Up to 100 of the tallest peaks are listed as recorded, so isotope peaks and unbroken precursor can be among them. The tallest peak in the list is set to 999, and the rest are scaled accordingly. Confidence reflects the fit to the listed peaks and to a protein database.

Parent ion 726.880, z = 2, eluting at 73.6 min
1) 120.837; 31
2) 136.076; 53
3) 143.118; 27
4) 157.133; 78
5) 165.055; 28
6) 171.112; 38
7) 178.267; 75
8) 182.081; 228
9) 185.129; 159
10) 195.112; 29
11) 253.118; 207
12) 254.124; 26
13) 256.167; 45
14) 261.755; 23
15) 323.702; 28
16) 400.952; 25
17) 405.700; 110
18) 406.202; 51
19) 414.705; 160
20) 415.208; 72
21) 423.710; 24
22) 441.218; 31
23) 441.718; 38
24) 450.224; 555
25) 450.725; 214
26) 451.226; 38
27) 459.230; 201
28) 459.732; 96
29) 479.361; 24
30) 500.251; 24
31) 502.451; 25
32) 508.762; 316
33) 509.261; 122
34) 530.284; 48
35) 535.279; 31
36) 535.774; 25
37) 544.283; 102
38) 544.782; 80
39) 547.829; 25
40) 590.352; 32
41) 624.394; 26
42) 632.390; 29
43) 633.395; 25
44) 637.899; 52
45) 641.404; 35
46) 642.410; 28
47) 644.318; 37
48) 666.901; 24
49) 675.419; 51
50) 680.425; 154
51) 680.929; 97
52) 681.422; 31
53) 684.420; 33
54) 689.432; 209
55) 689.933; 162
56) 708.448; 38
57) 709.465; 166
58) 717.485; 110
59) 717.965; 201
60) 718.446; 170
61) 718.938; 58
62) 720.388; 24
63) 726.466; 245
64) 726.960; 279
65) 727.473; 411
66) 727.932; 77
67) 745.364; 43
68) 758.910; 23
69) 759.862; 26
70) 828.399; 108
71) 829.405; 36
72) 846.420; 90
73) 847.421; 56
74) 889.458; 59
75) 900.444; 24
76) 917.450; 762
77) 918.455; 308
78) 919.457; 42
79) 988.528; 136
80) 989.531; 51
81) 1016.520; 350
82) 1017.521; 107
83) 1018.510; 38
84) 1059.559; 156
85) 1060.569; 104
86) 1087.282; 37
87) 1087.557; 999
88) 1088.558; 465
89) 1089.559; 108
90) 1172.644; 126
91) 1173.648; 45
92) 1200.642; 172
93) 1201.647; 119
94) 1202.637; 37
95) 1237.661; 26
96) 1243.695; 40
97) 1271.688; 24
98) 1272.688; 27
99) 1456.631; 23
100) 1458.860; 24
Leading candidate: RLMNETTAVALAY (almost certain, 99%)
Chemical formula: C63H105N17O20S
Calculated monoisotopic mass: 1451.7442 Da
Explained intensity: 67%
Bonds covered: 8 of 12
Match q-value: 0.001
Neutral mass: 1451.745 Da
Residues whose order the peaks leave open: R1-E5
Identified fragments: 136.076 (imm. Y), 143.118 (internal AV-CO), 157.133 (internal AL-CO), 171.112 (internal AV), 182.081 (y1), 185.129 (internal AL), 253.118 (y2), 254.124 (y2 13C), 256.167 (internal ALA), 414.705 (b7-H2O 2+), 415.208 (b7-H2O 2+ 13C), 423.710 (b7 2+), 450.224 (b8-H2O 2+), 450.725 (b8-H2O 2+ 13C), 451.226 (b8-H2O 2+ 13C2), 459.230 (b8 2+), 459.732 (b8 2+ 13C), 500.251 (b9-NH3 2+), 508.762 (b9 2+), 509.261 (b9 2+ 13C), 535.279 (b10-H2O 2+), 544.283 (b10 2+), 544.782 (b10 2+ 13C), 644.318 (b5), 745.364 (b6), 828.399 (b7-H2O), 829.405 (b7-H2O 13C), 846.420 (b7), 847.421 (b7 13C), 889.458 (a8), 917.450 (b8), 918.455 (b8 13C), 919.457 (b8 13C2), 988.528 (a9), 989.531 (a9 13C), 1016.520 (b9), 1017.521 (b9 13C), 1059.559 (a10), 1060.569 (a10 13C), 1087.557 (b10), 1088.558 (b10 13C), 1089.559 (b10 13C2), 1172.644 (a11), 1173.648 (a11 13C), 1200.642 (b11), 1201.647 (b11 13C), 1271.688 (b12), 1272.688 (b12 13C)

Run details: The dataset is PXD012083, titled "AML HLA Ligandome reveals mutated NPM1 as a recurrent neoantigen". Biological source: Homo sapiens. The sample: clinical group: acute myeloid leukemia; extract: HLA-bound peptides (immunoprecipitation). No protease digestion was performed before the peptides were measured. Fragmentation was done with HCD.